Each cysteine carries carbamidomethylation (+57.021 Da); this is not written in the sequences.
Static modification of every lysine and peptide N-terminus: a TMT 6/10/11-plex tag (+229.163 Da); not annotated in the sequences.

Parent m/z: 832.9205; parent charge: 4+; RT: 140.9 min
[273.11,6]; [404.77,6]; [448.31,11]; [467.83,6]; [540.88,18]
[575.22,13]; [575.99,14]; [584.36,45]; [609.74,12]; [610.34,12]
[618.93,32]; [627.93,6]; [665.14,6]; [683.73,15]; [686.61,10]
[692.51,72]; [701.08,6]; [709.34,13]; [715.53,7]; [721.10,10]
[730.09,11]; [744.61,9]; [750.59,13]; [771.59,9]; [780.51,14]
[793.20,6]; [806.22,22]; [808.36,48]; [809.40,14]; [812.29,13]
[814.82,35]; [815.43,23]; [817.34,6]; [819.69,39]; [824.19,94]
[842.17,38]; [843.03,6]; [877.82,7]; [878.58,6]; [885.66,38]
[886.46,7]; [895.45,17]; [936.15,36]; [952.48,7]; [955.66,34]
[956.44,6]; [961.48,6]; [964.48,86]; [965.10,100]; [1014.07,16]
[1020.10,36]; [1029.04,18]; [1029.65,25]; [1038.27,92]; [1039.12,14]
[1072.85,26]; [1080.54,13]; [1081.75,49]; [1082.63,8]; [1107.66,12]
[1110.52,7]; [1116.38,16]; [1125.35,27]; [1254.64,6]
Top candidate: YDSNVSGQSSFGTSPAADNIEKETLPR [0.99]
Molecular formula: C137[13C]8H228N36[15N]2O51
Theoretical neutral mass: 3327.6625 Da
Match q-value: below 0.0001
Protein: OCIA domain-containing protein 1 (Ociad1, Q5XIG4)
Residues: 134-160
Species: Rattus norvegicus
Measured neutral mass: 3327.653 Da
Order not shown by the fragments: Y1-N4, P15-D18, N19-R27
Annotated peaks: 448.31 -> b6^2+, 540.88 -> b8^2+, 665.14 -> y9^2+, 692.51 -> y17^3+, 709.34 -> b4, 730.09 -> b12^2+, 750.59 -> y19^3+, 771.59 -> b13-18^2+, 780.51 -> b13^2+, 808.36 -> b5, 809.40 -> b5 13C, 812.29 -> y21^3+, 814.82 -> b14-18^2+, 824.19 -> b14^2+, 842.17 -> y13^2+, 885.66 -> y14^2+, 895.45 -> b6, 936.15 -> y15^2+, 952.48 -> b7, 964.48 -> y16^2+, 1029.04 -> y17-18^2+, 1038.27 -> y17^2+, 1080.54 -> b8, 1081.75 -> y18^2+, 1125.35 -> y19^2+, 1254.64 -> b10

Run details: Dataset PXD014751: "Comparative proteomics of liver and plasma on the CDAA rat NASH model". The sample originates from Rattus norvegicus. Conditions of this sample: strain: Han Wistar (RjHan:WI); time: 12 weeks on diet; diet: CDAA and CSAA animals mixed in one TMT plex. Digestion: trypsin. Mass spectrometer: Orbitrap Fusion Lumos. Fragmentation method: CID. Low-resolution MS/MS; allow 0.5 m/z on fragment masses.